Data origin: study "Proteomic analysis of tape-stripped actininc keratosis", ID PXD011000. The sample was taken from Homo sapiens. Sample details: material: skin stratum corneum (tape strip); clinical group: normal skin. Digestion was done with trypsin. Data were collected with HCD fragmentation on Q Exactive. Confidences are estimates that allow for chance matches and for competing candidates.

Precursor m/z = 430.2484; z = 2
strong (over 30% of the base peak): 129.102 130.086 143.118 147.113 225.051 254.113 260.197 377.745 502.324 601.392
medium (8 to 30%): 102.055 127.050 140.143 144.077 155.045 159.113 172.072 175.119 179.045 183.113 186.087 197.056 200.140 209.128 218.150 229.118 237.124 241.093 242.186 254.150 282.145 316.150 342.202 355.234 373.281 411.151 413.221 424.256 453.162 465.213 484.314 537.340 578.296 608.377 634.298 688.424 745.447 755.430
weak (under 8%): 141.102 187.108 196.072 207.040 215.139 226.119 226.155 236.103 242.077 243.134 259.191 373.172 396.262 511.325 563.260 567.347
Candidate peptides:
1. NGSVEILK | 99%
Mods: none | Elemental formula: C37H66N10O13 | Monoisotopic mass: 858.4811 Da | Bonds covered: 7 of 7 | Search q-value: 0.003 | Order taken from the database: none
Fragment assignments:
ion	m/z
imm E	102.055
y(1)-H2O	129.102
y(1)-NH3	130.086
a(2)	144.077
y(1)	147.113
b(2)-NH3	155.045
b(2)	172.072
b(3)-H2O	241.093
b(3)-NH3	242.077
y(2)-H2O	242.186
y(2)	260.197
internal SVE	316.150
internal VEI	342.202
internal GSVE	373.172
y(3)	373.281
y(4)-H2O	484.314
y(4)	502.324
y(5)	601.392
y(6)	688.424
y(7)	745.447